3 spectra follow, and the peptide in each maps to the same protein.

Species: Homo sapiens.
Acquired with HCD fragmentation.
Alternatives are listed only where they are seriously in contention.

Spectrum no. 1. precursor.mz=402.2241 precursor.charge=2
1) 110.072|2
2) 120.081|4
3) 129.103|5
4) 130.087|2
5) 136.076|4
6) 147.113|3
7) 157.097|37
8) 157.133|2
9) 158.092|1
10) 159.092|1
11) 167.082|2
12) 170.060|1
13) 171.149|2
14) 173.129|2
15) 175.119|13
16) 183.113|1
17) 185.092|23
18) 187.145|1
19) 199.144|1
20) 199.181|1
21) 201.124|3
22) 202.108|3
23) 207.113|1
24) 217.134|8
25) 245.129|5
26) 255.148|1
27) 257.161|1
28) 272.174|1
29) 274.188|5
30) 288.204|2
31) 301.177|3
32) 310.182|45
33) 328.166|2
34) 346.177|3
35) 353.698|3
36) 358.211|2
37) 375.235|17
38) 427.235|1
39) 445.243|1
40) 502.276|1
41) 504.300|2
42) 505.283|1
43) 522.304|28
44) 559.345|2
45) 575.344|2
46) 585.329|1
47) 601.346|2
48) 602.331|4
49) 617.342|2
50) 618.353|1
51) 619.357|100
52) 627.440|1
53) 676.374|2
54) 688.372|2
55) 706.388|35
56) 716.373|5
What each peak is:
y1+: 175.119
y2+: 274.188
y3+: 375.235
y4+: 522.304
y5+: 619.357
y5++: 310.182
y6+: 706.388
y6++: 353.698
b2+: 185.092
y1-NH3+: 158.092
y2-NH3+: 257.161
y3-NH3+: 358.211
y5-H2O+: 601.346
y5-NH3+: 602.331
y5-H2O++: 301.177
y6-H2O+: 688.372
b2-H2O+: 167.082
a2+: 157.097
int. TV-CO: 173.129
int. TV-H2O: 183.113
int. TV: 201.124
int. PF-CO: 217.134
int. PF: 245.129
int. PFT-H2O: 328.166
int. PFT: 346.177
int. PFTV: 445.243
imm F: 120.081
Rank 1: PSPFTVR (confidence 0.99)

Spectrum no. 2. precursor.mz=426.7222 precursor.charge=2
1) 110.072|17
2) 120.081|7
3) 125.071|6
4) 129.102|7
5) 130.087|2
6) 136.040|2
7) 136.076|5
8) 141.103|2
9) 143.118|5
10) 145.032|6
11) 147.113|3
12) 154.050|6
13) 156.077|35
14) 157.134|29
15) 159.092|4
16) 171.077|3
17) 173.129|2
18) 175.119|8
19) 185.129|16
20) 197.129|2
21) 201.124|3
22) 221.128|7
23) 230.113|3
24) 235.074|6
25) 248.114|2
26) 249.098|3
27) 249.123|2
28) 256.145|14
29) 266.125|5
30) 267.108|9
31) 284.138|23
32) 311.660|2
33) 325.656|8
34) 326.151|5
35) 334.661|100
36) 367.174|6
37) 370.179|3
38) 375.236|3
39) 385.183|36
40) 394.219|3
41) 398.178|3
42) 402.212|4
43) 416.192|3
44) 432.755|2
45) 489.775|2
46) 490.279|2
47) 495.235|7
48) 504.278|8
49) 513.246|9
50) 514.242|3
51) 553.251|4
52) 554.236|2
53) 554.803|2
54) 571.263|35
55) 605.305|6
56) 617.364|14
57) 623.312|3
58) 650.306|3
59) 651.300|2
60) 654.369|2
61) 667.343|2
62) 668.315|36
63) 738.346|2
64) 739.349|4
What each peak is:
y1+: 156.077
y2+: 284.138
y3+: 385.183
y4+: 571.263
y5+: 668.315
y5++: 334.661
y6+: 739.349
y6++: 370.179
b2+: 185.129
y2-H2O+: 266.125
y2-NH3+: 267.108
y3-H2O+: 367.174
y4-H2O+: 553.251
y4-NH3+: 554.236
y5-H2O+: 650.306
y5-H2O++: 325.656
y5-NH3++: 326.151
a2+: 157.134
int. TQ: 230.113
int. WTQ: 416.192
int. PWTQ: 513.246
imm H: 110.072
imm W: 159.092
Rank 1: IAPWTQH (confidence 0.99)

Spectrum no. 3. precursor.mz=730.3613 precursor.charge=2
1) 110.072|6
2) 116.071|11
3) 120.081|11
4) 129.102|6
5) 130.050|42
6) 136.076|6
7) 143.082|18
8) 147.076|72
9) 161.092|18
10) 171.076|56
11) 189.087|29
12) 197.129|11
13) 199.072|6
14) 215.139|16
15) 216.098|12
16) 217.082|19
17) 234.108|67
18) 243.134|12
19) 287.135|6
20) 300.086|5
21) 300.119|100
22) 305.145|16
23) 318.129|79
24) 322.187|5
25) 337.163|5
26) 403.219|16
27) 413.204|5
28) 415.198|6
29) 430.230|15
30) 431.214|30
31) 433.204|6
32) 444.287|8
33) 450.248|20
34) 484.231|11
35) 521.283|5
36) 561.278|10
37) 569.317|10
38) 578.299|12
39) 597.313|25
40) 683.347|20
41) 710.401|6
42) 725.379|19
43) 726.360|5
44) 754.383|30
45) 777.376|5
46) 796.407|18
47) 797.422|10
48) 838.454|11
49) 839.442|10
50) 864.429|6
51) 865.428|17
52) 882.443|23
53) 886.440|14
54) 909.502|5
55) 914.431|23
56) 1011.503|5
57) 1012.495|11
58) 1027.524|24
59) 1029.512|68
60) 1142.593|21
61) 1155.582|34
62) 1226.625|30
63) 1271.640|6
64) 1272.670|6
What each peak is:
y1+: 147.076
y2+: 234.108
y3+: 305.145
y4+: 433.204
y6+: 683.347
y7+: 754.383
y8+: 882.443
y9+: 1029.512
y10+: 1142.593
y11+: 1271.640
b2+: 189.087
b3+: 318.129
b4+: 431.214
b7+: 777.376
b8+: 914.431
b9+: 1027.524
b10+: 1155.582
b10++: 578.299
b11+: 1226.625
y1-NH3+: 130.050
y2-H2O+: 216.098
y2-NH3+: 217.082
y3-H2O+: 287.135
y4-H2O+: 415.198
y8-H2O+: 864.429
y9-H2O+: 1011.503
b2-H2O+: 171.076
b3-H2O+: 300.119
b4-H2O+: 413.204
a2+: 161.092
a4+: 403.219
a8+: 886.440
int. EI-CO: 215.139
int. EI: 243.134
int. AHI: 322.187
int. QAH: 337.163
int. QAHI: 450.248
int. FQAH: 484.231
imm H: 110.072
imm F: 120.081
Rank 1: STEIFQAHIQASQ (confidence 0.99)

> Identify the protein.
Polyphosphoinositide phosphatase (FIG4, Q92562).

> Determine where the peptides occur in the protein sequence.
IAPWTQH (560-566), PSPFTVR (710-716), STEIFQAHIQASQ (872-884).

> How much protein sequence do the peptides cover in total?
covered=27; length=907 residues; coverage=3%